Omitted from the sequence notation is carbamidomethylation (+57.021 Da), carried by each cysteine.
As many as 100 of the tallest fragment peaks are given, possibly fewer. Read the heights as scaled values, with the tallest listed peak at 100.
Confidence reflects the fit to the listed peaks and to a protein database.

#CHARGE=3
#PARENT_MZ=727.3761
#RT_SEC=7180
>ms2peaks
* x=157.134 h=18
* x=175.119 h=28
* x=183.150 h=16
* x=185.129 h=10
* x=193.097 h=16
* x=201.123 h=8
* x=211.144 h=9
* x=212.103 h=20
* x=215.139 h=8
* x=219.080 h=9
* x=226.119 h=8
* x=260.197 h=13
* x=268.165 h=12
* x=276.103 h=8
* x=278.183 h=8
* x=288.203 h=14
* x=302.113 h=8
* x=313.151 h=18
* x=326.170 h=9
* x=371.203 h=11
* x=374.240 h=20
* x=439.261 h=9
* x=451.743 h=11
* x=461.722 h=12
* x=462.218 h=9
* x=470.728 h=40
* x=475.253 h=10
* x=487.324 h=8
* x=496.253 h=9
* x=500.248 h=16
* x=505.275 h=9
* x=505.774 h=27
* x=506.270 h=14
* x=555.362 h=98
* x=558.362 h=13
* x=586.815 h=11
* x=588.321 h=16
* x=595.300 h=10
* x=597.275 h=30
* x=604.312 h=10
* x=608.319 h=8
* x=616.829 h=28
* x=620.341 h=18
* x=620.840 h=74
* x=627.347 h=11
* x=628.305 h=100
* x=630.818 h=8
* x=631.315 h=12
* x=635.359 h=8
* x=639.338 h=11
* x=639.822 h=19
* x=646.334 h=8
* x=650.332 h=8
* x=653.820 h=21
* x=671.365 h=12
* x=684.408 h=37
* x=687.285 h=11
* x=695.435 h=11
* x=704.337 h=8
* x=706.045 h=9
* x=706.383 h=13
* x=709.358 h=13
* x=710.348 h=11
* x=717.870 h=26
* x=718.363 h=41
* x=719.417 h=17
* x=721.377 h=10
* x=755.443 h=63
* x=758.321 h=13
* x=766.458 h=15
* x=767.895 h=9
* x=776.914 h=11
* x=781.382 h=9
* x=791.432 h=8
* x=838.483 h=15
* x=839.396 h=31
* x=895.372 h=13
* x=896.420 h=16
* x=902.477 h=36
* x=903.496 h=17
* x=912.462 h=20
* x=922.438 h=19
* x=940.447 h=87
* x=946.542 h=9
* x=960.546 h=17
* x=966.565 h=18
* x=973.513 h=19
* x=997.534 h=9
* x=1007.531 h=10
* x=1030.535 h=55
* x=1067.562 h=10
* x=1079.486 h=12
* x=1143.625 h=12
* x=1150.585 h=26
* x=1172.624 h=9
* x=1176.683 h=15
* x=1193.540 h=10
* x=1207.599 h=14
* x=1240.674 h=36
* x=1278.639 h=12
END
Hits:
1. RVDEQPNTPLGAM[+15.9949]AEPAVIR (99%)
Mods: oxidation on M13; Mass error: +0.4 ppm; Intensity explained: 59%; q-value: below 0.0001
Fragment assignments:
175.12: y(1)
183.15: PL-CO internal
211.14: PL internal
212.10: PN internal
219.08: AM[+15.9949] internal
226.12: QP internal
268.17: PLG internal
276.10: GAM[+15.9949] internal
278.18: y(5)^2
288.20: y(2)
313.15: PNT internal
371.20: b(3)
451.74: y(8)^2
461.72: b(8)-H2O^2
462.22: b(8)-NH3^2
470.73: b(8)^2
500.25: b(4)
555.36: y(5)
595.30: b(11)-H2O^2
604.31: b(11)^2
620.84: y(12)^2
628.31: b(5)
630.82: b(12)-H2O^2
631.32: b(12)-NH3^2
639.82: b(12)^2
671.37: y(13)^2
684.41: y(6)
704.34: b(13)-H2O^2
706.05: precursor-CH4SO^3
706.38: precursor-CH4SO^3 M+1
721.38: precursor-H2O^3
755.44: y(7)
776.91: y(15)^2
838.48: y(8)-CH4SO
839.40: b(7)
902.48: y(8)
922.44: b(8)-H2O
940.45: b(8)
973.51: y(9)
1030.54: y(10)
1143.63: y(11)
1150.59: b(10)
1207.60: b(11)
1240.67: y(12)
1278.64: b(12)

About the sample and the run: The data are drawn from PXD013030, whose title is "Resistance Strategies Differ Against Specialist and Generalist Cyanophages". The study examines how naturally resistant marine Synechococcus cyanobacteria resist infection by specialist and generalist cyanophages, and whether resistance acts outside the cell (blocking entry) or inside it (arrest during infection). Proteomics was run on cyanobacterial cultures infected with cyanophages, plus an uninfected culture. Conditions of this sample: organism: Synechococcus; treatment: cyanophage infection. The proteins were cleaved with trypsin. MS instrument: Q Exactive | fragmentation: HCD.